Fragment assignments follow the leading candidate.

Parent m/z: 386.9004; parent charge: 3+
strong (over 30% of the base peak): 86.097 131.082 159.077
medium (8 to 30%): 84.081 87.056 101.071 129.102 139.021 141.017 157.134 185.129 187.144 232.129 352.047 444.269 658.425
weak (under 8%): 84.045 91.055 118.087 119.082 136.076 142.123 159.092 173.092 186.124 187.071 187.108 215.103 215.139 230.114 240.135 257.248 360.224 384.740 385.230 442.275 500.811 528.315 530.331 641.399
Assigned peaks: 118.087 = y1, 232.129 = y2, 360.224 = y3, 530.331 = y5, 658.425 = y6, 444.269 = y8^2, 500.811 = y9^2, 159.077 = b2, 215.103 = y2-NH3, 641.399 = y6-NH3, 385.230 = y7-NH3^2, 131.082 = a2, 157.134 = internal AL-CO, 185.129 = internal AL, 186.124 = internal KG, 187.144 = internal LT-CO, 215.139 = internal LT, 230.114 = internal TQ, 84.045 = imm(Q-NH3), 84.081 = imm(K-NH3), 86.097 = imm(L/I), 87.056 = imm(N), 101.071 = imm(Q)
Best candidate: SALTQKGLKNV
Probability correct: 99%
Formula: C50H91N15O16 | Monoisotopic mass: 1157.6768 Da | Matched intensity: 73% | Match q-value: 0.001 | Order not shown by the fragments: S1-A2, T4-Q5, G7-L8

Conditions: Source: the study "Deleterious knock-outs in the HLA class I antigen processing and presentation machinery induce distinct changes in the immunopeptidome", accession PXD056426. organism=Homo sapiens. Recorded for this sample: strain: HAP1; material: cultured cells; extract: HLA class I immunopeptides (W6/32 immunoprecipitation). The peptides were not produced by a protease digestion step. Setup: Q Exactive HF, HCD.